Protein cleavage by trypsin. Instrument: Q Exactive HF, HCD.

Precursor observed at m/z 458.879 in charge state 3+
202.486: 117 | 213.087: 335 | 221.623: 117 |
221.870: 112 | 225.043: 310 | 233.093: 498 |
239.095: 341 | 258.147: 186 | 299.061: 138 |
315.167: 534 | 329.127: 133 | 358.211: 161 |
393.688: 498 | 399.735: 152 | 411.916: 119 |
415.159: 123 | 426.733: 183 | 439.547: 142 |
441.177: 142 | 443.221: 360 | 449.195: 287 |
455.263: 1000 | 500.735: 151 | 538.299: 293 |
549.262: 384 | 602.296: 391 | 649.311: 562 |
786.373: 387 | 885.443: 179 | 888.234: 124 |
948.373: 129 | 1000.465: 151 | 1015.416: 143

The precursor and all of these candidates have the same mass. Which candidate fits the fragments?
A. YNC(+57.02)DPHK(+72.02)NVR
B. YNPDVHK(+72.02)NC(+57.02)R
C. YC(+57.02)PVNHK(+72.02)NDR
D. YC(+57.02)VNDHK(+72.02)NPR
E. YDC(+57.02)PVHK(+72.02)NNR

Option B, YNPDVHK(+72.02)NC(+57.02)R. Matched ions (b and y): 1 for A, 9 for B, 0 for C, 0 for D and 0 for E.

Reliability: 0.90
Identified fragments: 649.31 = y4, 393.69 = y5^2, 786.37 = y5, 549.26 = y8^2, 443.22 = y6^2, 449.20 = y3, 885.44 = y6, 500.74 = y7^2, 1000.47 = y7